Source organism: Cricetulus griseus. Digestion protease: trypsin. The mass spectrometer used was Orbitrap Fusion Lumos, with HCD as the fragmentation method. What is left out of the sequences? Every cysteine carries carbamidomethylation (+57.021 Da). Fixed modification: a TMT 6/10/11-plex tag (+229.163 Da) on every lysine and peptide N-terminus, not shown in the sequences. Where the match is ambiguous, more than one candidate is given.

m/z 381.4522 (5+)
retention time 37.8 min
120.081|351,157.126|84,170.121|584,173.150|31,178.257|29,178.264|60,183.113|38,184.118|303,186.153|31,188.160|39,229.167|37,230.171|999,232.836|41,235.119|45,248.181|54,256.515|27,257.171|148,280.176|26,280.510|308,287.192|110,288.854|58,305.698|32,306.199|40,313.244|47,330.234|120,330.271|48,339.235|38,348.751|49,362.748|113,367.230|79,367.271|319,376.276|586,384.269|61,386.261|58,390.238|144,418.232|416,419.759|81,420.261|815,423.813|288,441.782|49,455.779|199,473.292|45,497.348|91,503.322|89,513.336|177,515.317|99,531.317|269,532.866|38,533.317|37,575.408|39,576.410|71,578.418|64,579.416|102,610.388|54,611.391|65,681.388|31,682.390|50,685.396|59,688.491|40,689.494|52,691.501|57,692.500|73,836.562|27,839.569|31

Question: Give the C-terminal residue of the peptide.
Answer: Lysine, K.

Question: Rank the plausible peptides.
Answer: HKDAFLKK
Confidence: 0.99

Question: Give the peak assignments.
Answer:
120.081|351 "imm F",157.126|84 "?",170.121|584 "?",173.150|31 "?",178.257|29 "?",178.264|60 "?",183.113|38 "?",184.118|303 "b1++",186.153|31 "?",188.160|39 "?",229.167|37 "?",230.171|999 "cleaved tag",232.836|41 "?",235.119|45 "?",248.181|54 "?",256.515|27 "?",257.171|148 "?",280.176|26 "?",280.510|308 "b3+++",287.192|110 "?",288.854|58 "?",305.698|32 "?",306.199|40 "?",313.244|47 "?",330.234|120 "?",330.271|48 "?",339.235|38 "a1",348.751|49 "?",362.748|113 "b2++",367.230|79 "b1",367.271|319 "y2++",376.276|586 "y1",384.269|61 "?",386.261|58 "?",390.238|144 "?",418.232|416 "?",419.759|81 "?",420.261|815 "b3++",423.813|288 "y3++",441.782|49 "?",455.779|199 "b4++",473.292|45 "int. KD",497.348|91 "y4++",503.322|89 "?",513.336|177 "?",515.317|99 "?",531.317|269 "?",532.866|38 "y5++",533.317|37 "?",575.408|39 "?",576.410|71 "?",578.418|64 "?",579.416|102 "?",610.388|54 "?",611.391|65 "?",681.388|31 "?",682.390|50 "?",685.396|59 "?",688.491|40 "?",689.494|52 "?",691.501|57 "?",692.500|73 "?",836.562|27 "?",839.569|31 "?"